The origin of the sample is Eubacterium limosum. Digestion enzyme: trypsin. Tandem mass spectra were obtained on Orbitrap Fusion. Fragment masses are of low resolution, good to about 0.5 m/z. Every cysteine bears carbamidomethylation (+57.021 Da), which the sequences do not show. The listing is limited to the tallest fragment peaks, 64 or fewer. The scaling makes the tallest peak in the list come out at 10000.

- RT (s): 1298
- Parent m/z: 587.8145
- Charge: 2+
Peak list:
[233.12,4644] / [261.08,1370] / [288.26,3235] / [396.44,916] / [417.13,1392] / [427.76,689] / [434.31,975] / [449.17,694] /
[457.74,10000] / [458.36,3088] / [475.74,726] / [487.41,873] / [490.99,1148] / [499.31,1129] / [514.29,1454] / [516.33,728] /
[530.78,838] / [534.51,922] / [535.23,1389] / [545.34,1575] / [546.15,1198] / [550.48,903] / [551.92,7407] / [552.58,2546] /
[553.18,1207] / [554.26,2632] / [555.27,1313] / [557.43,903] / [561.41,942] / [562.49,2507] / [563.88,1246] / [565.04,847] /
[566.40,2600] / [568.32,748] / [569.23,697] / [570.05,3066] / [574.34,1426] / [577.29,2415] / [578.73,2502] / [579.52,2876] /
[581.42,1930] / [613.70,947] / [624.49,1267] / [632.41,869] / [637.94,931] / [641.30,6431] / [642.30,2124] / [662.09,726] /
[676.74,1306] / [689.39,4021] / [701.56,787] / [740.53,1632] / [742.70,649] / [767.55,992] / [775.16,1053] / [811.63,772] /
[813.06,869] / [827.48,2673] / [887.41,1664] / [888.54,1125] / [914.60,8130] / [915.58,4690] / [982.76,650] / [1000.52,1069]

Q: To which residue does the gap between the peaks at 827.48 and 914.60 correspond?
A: The residue matching the gap of 87.12 is serine (S), residue mass 87.03.

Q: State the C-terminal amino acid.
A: Arginine (R)

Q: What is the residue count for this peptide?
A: The peptide is 10 residues long.

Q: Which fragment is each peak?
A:
  288.26 y2
  554.26 y4
  641.30 y5
  740.53 y6
  827.48 y7
  914.60 y8
  457.74 y8++
  514.29 y9++
  261.08 b2
  534.51 b5
  887.41 b8
  1000.52 b9
  516.33 b5-H2O
  982.76 b9-H2O
  233.12 a2
  417.13 y3 or b4-H2O
  578.73 parent-H2O++
  642.30 y5 M+1
  888.54 b8 M+1
  915.58 y8 M+1

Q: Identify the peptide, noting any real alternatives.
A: FISSVSHELR, secure

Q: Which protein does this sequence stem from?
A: histidine kinase (B2M23_14085, A0AAC9W3E3), residues 365 to 374; it is shared, with other genes numbering 1.

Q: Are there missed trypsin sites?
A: No missed cleavages.

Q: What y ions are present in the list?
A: y2, y4, y5, y6, y7, y8 and y9.

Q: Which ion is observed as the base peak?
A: The ion observed at m/z 457.74 is y8++. It represents the last 8 residues (SSVSHELR), charge 2+.